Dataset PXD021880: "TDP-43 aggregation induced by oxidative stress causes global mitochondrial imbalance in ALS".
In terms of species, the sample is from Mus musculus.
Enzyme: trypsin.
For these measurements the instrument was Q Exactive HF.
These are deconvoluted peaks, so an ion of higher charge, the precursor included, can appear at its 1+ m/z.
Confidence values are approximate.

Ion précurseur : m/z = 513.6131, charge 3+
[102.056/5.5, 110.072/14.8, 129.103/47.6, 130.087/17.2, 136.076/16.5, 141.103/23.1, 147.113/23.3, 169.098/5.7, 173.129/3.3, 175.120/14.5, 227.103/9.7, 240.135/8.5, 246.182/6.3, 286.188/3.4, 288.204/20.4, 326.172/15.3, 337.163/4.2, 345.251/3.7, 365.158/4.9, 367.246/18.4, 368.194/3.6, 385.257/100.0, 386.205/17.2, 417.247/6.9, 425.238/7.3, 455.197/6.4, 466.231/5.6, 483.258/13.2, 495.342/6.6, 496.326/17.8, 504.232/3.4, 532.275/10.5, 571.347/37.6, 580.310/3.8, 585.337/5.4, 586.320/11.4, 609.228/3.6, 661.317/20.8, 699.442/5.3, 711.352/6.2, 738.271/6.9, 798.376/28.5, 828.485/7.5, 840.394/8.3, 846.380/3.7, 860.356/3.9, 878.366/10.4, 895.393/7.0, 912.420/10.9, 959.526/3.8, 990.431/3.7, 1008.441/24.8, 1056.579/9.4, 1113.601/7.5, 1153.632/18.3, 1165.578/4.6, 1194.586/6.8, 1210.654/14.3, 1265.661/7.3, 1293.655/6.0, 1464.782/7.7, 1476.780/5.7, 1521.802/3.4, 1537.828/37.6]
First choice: K(cam)EAPPMEKPEVVK
Certainty: outside chance, 30%
Runners-up: KE(cam)APPMEKPEVVK [outside chance, 25%]; (cam)-KEAPPMEKPEVVK [outside chance, 15%]; anything else [outside chance, 30%]
Localization is not certain.
Neutral mass: 1537.817 Da
Identified fragments, taking the likeliest candidate: 147.113 -> y1 +K | 246.182 -> y2 +V | 345.251 -> y3 +V | 173.129 -> y3^2+ | 571.347 -> y5 +PE | 699.442 -> y6 +K | 828.485 -> y7 +E | 959.526 -> y8 +M | 1056.579 -> y9 +P | 1153.632 -> y10 +P | 386.205 -> b3 +K(cam)EA | 483.258 -> b4 +P | 580.310 -> b5 +P | 711.352 -> b6 +M | 840.394 -> b7 +E | 1194.586 -> b10 +KPE | 1293.655 -> b11 +V | 129.103 -> y1-H2O | 130.087 -> y1-NH3 | 368.194 -> b3-H2O | 466.231 -> b4-NH3 | 1265.661 -> a11 | 326.172 -> int PEV | 425.238 -> int PEVV | 455.197 -> int PPME | 102.056 -> E immonium